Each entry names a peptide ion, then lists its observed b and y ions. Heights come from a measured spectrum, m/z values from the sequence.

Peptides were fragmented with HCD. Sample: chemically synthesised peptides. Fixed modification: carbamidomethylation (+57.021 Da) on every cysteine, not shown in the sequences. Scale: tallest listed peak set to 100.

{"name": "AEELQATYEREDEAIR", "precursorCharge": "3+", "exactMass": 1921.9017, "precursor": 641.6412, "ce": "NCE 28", "mass": [175.1190, 201.0870, 330.1296, 359.2401, 443.2137, 444.7303, 509.2516, 571.2722, 590.7833, 676.8257, 732.3522, 740.8550, 797.3970, 861.9183, 926.4396], "height": [3, 35, 22, 2, 5, 3, 3, 2, 12, 70, 15, 80, 59, 100, 6], "assignment": ["y1", "b2", "b3", "y3", "b4", "y7++", "y8++", "b5", "y9++", "y11++", "y6", "y12++", "y13++", "y14++", "y15++"]}

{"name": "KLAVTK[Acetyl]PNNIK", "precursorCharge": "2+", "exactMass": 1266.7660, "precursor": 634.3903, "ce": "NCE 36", "mass": [147.1128, 242.1863, 260.1969, 313.2234, 374.2398, 412.2918, 488.2827, 504.7955, 585.3355, 683.4450, 755.4410, 856.4887, 894.5407, 955.5571, 1008.5837, 1026.5942, 1139.6783], "height": [10, 10, 5, 10, 9, 10, 4, 3, 100, 17, 14, 30, 3, 16, 8, 38, 12], "assignment": ["y1", "b2", "y2", "b3", "y3", "b4", "y4", "b9++", "y5", "b6", "y6", "y7", "b8", "y8", "b9", "y9", "y10"]}

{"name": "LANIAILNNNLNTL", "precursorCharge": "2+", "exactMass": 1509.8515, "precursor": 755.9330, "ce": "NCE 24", "mass": [132.1019, 185.1284, 233.1496, 299.1714, 347.1925, 412.2554, 483.2926, 596.3766, 688.3624, 802.4053, 915.4894, 1028.5735, 1051.5895, 1099.6106, 1164.6736, 1278.7164], "height": [22, 17, 56, 78, 28, 56, 100, 67, 17, 28, 72, 11, 11, 11, 17, 17], "assignment": ["y1", "b2", "y2", "b3", "y3", "b4", "b5", "b6", "y6", "y7", "y8", "y9", "b10", "y10", "b11", "b12"]}

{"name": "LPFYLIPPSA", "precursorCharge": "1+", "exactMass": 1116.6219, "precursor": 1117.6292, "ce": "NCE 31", "mass": [177.0870, 211.1441, 274.1397, 358.2125, 371.1925, 484.2766, 521.2758, 634.3599, 747.4440], "height": [2, 6, 21, 9, 100, 1, 81, 42, 7], "assignment": ["y2", "b2", "y3", "b3", "y4", "y5", "b4", "b5", "b6"]}

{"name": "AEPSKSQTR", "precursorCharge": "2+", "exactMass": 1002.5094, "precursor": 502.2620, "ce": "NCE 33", "mass": [175.1190, 201.0870, 276.1666, 310.1797, 353.6957, 402.2221, 404.2252, 466.7434, 491.2572, 619.3522, 706.3842, 803.4370], "height": [10, 14, 3, 5, 6, 100, 2, 2, 23, 16, 28, 55], "assignment": ["y1", "b2", "y2", "y5++", "y6++", "y7++", "y3", "y8++", "y4", "y5", "y6", "y7"]}

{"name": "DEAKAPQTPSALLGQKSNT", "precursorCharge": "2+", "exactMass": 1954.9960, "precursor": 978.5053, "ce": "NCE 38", "mass": [234.1084, 245.0768, 316.1139, 444.2089, 449.2354, 466.2640, 515.2460, 577.2940, 612.2988, 634.3155, 721.3859, 740.3574, 747.3995, 841.4050, 860.4836, 931.5208, 1018.5527, 1096.5270, 1115.6055, 1209.6110, 1216.6532, 1322.6951, 1441.7645], "height": [2, 100, 34, 17, 34, 3, 97, 6, 2, 20, 2, 2, 14, 8, 6, 4, 2, 3, 21, 3, 6, 4, 7], "assignment": ["y2", "b2", "b3", "b4", "y4", "y9++", "b5", "y5", "b6", "y6", "y14++", "b7", "y7", "b8", "y8", "y9", "y10", "b11", "y11", "b12", "y12", "b13", "y14"]}

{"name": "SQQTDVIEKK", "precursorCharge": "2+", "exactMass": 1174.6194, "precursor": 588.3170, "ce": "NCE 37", "mass": [147.1128, 216.0979, 275.2078, 344.1565, 404.2504, 517.3344, 616.4028, 731.4298, 832.4775, 960.5360, 1029.5211], "height": [79, 100, 70, 11, 33, 31, 31, 31, 52, 51, 15], "assignment": ["y1", "b2", "y2", "b3", "y3", "y4", "y5", "y6", "y7", "y8", "b9"]}

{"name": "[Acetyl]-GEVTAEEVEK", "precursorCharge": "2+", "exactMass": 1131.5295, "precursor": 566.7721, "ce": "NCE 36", "mass": [147.1128, 229.0819, 276.1554, 328.1503, 375.2238, 429.1980, 504.2664, 633.3090, 704.3461, 805.3938, 904.4622], "height": [51, 80, 28, 19, 33, 21, 26, 32, 53, 100, 13], "assignment": ["y1", "b2", "y2", "b3", "y3", "b4", "y4", "y5", "y6", "y7", "y8"]}

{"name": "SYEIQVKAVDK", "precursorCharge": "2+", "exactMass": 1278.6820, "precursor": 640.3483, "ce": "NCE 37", "mass": [147.1128, 251.1026, 262.1397, 361.2082, 380.1452, 432.2453, 450.7793, 493.2293, 560.3402, 659.4086, 787.4672, 900.5513, 919.4883, 1029.5939], "height": [19, 100, 30, 14, 57, 35, 5, 5, 38, 30, 22, 22, 5, 19], "assignment": ["y1", "b2", "y2", "y3", "b3", "y4", "y8++", "b4", "y5", "y6", "y7", "y8", "b8", "y9"]}

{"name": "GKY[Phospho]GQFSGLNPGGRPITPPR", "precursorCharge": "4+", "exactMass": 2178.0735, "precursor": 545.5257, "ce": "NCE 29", "mass": [175.1190, 349.8734, 369.2245, 453.1813, 475.7802, 524.3065, 566.7448, 581.3280, 614.2334, 637.8701, 666.3807, 680.4090, 709.8968, 761.3018, 905.3553, 1018.4394, 1132.4823], "height": [1, 18, 2, 2, 8, 100, 4, 37, 3, 2, 19, 2, 13, 3, 9, 5, 2], "assignment": ["y1", "y10+++", "y3", "b8++", "y9++", "y10++", "b10++", "y11++", "b5", "y12++", "y13++", "y6", "y14++", "b6", "b8", "b9", "b10"]}

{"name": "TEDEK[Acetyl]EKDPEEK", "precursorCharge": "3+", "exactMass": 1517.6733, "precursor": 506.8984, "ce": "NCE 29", "mass": [147.1128, 203.1026, 231.0975, 276.1554, 502.2508, 509.2222, 522.7640, 587.2853, 617.2777, 644.7988, 709.3201, 745.3727, 874.4153], "height": [15, 48, 25, 16, 63, 2, 12, 15, 6, 100, 48, 5, 6], "assignment": ["y1", "y3++", "b2", "y2", "y4", "b8++", "y8++", "y9++", "y5", "y10++", "y11++", "y6", "y7"]}